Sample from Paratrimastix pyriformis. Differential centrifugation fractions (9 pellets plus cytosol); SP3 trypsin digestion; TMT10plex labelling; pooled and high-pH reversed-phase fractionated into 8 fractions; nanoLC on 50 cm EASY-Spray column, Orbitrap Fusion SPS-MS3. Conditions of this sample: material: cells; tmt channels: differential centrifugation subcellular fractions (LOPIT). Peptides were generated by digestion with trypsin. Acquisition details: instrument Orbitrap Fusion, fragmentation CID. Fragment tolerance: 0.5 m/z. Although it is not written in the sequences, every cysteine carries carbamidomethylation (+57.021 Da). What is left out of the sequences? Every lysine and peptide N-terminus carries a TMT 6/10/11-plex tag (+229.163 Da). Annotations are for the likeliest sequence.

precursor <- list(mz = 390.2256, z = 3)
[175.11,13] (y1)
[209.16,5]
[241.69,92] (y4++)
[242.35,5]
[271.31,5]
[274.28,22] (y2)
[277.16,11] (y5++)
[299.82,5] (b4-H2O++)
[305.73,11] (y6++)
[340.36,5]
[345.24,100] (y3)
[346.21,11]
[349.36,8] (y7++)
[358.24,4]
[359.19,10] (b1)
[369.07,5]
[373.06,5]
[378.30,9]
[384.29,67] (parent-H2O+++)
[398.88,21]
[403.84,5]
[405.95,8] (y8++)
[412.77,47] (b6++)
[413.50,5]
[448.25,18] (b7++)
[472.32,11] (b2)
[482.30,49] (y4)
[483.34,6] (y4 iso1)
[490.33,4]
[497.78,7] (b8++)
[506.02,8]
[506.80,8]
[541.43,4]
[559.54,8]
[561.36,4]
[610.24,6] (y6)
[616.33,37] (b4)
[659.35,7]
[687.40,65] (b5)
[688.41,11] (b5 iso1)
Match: ELSGAHAVR 0.99
Mods: only the fixed ones | Formula: C47[13C]4H86N15[15N]O15 | Error: -1.1 ppm | Share of listed intensity explained: 82% | Organism: Paratrimastix pyriformis | Precursor neutral mass: 1167.655 Da | Order taken from the database: none